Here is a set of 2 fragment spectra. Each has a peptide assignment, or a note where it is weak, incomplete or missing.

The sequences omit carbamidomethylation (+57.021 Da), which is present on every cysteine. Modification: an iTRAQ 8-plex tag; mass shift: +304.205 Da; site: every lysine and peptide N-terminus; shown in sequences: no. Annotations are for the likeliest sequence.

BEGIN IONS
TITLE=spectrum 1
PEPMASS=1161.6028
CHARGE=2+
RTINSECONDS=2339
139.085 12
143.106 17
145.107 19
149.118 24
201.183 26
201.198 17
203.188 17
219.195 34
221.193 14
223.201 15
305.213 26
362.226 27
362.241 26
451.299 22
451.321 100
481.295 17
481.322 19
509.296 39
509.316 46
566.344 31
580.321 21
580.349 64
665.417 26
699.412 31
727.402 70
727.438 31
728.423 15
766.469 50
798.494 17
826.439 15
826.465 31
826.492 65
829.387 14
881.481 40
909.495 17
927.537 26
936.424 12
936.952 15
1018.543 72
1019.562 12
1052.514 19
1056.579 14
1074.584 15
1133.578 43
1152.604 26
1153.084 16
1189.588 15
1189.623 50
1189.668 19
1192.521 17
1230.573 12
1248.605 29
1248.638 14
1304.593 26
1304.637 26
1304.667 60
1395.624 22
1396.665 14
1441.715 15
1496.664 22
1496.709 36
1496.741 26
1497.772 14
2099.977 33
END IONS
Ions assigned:
* 451.32 = y1
* 566.34 = y2
* 665.42 = y3
* 766.47 = y4
* 881.48 = y5
* 1018.54 = y6
* 1133.58 = y7
* 1248.61 = y8
* 1496.71 = y10
* 509.30 = b2
* 580.35 = b3
* 727.40 = b4
* 826.47 = b5
* 927.54 = b6
* 1074.58 = b7
* 1189.62 = b8
* 1304.64 = b9
* 1441.72 = b10
* 829.39 = b12++
* 936.42 = b14++
* 1230.57 = y8-H2O
* 909.50 = b6-H2O
* 1056.58 = b7-H2O
* 699.41 = a4
* 1152.60 = p-H2O++
* 1153.08 = p-NH3++
* 305.21 = intact tag
Top candidate: GFAFVTFDDHDTVDK
ID confidence: tentative
Runners-up: GFAFVTFDDHDSIDK [tentative]
Different peptides fit this precursor.

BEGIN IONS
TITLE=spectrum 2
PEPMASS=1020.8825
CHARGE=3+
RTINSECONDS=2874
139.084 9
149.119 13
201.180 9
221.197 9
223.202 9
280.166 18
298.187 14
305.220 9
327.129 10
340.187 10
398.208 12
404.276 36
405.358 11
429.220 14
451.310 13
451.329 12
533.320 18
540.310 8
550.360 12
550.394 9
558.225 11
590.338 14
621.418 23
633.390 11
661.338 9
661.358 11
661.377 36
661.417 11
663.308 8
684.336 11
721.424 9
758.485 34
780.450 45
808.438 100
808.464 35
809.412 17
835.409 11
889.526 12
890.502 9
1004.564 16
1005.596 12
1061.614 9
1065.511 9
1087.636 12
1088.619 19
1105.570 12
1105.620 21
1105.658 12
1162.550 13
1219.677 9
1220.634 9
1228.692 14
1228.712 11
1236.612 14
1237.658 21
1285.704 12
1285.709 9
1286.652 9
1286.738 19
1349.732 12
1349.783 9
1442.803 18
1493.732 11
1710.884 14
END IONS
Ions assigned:
* 451.31 = y1
* 550.39 = y2
* 621.42 = y3
* 758.49 = y4
* 889.53 = y5
* 1228.71 = y8
* 1285.71 = y9
* 721.42 = y11++
* 1710.88 = y14
* 404.28 = b1
* 533.32 = b2
* 590.34 = b3
* 661.38 = b4
* 808.44 = b5
* 1004.56 = b7
* 1105.62 = b8
* 1349.73 = b10
* 780.45 = a5
* 327.13 = int(PGDG)
Top candidate: VEGAFPVTMLPGDGVGPELMHAVK selected as M+1
ID confidence: firm
Protein: Isocitrate dehydrogenase [NAD] subunit, mitochondrial (IDH3B, A0ABI7Z059)

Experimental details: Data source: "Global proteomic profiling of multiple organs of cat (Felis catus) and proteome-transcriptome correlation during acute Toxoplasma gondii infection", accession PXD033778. The sample was taken from Felis catus. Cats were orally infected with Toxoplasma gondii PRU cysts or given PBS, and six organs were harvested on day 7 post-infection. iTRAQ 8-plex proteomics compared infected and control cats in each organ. Cleaved with trypsin. Mass spectrometer: TripleTOF 5600.